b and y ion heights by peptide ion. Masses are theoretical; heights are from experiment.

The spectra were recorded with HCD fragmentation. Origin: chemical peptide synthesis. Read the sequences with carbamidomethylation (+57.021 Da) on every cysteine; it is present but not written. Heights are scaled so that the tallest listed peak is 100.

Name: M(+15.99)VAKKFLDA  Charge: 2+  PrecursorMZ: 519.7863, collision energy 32
205.0819 60 y2
247.1111 36 b2
318.1482 26 b3
361.2158 6 y6²⁺
396.7343 18 y7²⁺
417.7489 21 b7²⁺
446.2686 12 y8²⁺
465.2344 2 y4
475.2624 41 b8²⁺
574.3381 10 b5
593.3293 37 y5
721.4066 54 b6
792.4614 100 y7
834.4906 16 b7
891.5298 11 y8

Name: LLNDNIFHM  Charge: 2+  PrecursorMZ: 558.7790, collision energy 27
150.0583 2 y1
227.1754 29 b2
287.1172 16 y2
341.2183 3 b3
434.1856 17 y3
445.6949 4 y7²⁺
456.2453 2 b4
502.2369 8 y8²⁺
547.2697 5 y4
570.2882 2 b5
661.3126 10 y5
776.3396 15 y6
890.3825 100 y7
1003.4666 15 y8

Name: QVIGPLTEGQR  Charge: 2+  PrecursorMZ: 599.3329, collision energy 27
175.1190 4 y1
228.1343 52 b2
303.1775 1 y2
341.2183 16 b3
360.1990 13 y3
398.2398 5 b4
400.7167 42 y7²⁺
429.2274 31 y8²⁺
485.7694 24 y9²⁺
489.2416 15 y4
703.3734 9 y6
800.4261 48 y7
857.4476 100 y8
970.5316 88 y9
1069.6000 3 y10

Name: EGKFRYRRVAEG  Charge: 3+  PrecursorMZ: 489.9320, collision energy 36
187.0713 100 b2
205.0819 9 y2
276.1190 6 y3
344.1985 12 y6²⁺
425.7301 30 y7²⁺
469.2538 12 b7²⁺
503.7807 12 y8²⁺
531.2885 42 y5
547.3043 21 b8²⁺
577.3149 39 y9²⁺
632.3571 12 b10²⁺
641.3624 30 y10²⁺
669.8731 64 y11²⁺

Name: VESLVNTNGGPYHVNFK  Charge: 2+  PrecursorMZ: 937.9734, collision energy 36
147.1128 18 y1
229.1183 100 b2
294.1812 23 y2
316.1503 89 b3
408.2242 39 y3
429.2344 16 b4
507.2926 16 y4
644.3515 39 y5
904.4676 18 y7
961.4890 11 y8
1018.5105 20 y9
1132.5535 13 y10
1233.6011 17 y11
1347.6440 23 y12
1446.7124 8 y13

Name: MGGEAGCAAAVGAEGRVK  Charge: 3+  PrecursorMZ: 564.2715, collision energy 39
147.1128 6 y1
189.0692 13 b2
246.0907 11 b3
246.1812 2 y2
330.1954 1 y6²⁺
358.7061 5 y7²⁺
375.1333 3 b4
402.2823 1 y3
408.2403 3 y8²⁺
443.7589 2 y9²⁺
446.1704 2 b5
459.3038 24 y4
479.2774 1 y10²⁺
503.1919 1 b6
514.7960 1 y11²⁺
588.3464 19 y5
594.8113 1 y12²⁺
623.3221 3 y13²⁺
658.8406 3 y14²⁺
659.3835 13 y6
663.2225 4 b7
716.4050 100 y7
723.3619 1 y15²⁺
734.2596 8 b8
780.3834 3 y17²⁺
805.2968 3 b9
815.4734 38 y8
876.3339 2 b10
886.5105 35 y9
957.5476 25 y10
1028.5847 17 y11
1188.6154 4 y12
1245.6368 6 y13